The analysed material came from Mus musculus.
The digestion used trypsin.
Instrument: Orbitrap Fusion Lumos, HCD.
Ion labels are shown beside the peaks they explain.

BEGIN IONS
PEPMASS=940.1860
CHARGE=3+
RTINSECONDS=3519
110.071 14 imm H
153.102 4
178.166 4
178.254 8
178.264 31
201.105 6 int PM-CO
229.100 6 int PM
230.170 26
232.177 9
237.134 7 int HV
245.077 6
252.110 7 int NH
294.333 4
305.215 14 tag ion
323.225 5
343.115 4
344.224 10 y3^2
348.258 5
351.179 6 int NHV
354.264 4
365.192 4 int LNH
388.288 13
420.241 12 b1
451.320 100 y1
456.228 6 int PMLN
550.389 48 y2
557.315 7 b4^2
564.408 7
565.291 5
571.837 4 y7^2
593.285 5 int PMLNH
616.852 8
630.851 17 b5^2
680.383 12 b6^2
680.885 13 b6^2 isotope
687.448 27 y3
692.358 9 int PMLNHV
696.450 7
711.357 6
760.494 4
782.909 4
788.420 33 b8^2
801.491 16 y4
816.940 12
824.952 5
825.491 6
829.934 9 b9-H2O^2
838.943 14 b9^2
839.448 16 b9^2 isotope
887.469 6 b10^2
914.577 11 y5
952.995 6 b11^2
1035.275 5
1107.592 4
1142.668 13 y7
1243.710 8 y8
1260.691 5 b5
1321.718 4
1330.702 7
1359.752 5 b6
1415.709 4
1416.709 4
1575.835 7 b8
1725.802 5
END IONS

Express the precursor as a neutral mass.
That works out to 2817.536 Da: (m/z − 1.00728) × 3.

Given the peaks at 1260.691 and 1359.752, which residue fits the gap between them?
That is a gap of 99.061, so it matches valine (V) (residue mass 99.068).

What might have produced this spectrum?
1) (tmtpro)-DK(tmtpro)C(cam)TFVTDTPMLNHVK(tmtpro) (confidence 99%)

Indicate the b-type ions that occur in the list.
b1, b4, b5, b6, b8, b9, b10 and b11.

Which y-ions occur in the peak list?
y1, y2, y3, y4, y5, y7 and y8.

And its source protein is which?
Nebulette (Nebl, Q0II04), residues 63 to 78.

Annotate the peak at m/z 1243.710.
The ion y8 gives the peak at m/z 1243.710; it corresponds to the last 8 residues (TPMLNHVK), charge 1+.